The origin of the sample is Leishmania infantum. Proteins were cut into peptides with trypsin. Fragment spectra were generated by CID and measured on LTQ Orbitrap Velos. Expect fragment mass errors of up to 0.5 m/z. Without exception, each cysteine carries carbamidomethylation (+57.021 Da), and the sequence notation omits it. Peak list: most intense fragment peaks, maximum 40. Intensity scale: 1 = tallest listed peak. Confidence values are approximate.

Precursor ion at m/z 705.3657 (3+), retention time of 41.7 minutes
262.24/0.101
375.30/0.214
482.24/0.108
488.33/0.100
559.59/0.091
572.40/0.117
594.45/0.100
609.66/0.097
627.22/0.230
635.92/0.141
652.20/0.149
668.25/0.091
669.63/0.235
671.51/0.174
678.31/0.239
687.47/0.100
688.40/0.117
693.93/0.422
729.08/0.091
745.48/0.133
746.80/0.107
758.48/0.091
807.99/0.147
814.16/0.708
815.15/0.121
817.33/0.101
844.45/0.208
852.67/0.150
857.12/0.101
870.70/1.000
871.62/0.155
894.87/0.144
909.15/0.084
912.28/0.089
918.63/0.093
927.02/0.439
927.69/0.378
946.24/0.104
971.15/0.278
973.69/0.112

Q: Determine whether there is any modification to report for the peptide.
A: No, there is none to report.

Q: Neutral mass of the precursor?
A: First m/z − 1.00728, then × 3: 2113.075 Da.

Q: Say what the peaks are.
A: 262.24 is y2, 375.30 is y3, 482.24 is b6, 488.33 is y4, 635.92 is b14^2, 652.20 is y11^2, 687.47 is y12^2, 729.08 is y13-18^2, 745.48 is y6, 814.16 is b17^2, 844.45 is y7, 852.67 is y16^2, 870.70 is b18^2, 927.02 is b19^2, 973.69 is y8

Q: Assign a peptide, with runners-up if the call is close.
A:
- GGPQAAGTTAVETEVQELLSR (99%)

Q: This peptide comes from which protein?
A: Kinesin-like protein (LINF_190007400, A0A6L0XIJ3), residues 8 to 28.

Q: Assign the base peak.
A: It is b18^2 at m/z 870.70: the first 18 residues (GGPQAAGTTAVETEVQEL), charge 2+.

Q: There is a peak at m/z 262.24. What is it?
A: The identity of the m/z 262.24 peak is y2: the last 2 residues (SR), charge 1+.

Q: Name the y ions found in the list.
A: y2, y3, y4, y6, y7, y8, y11, y12 and y16.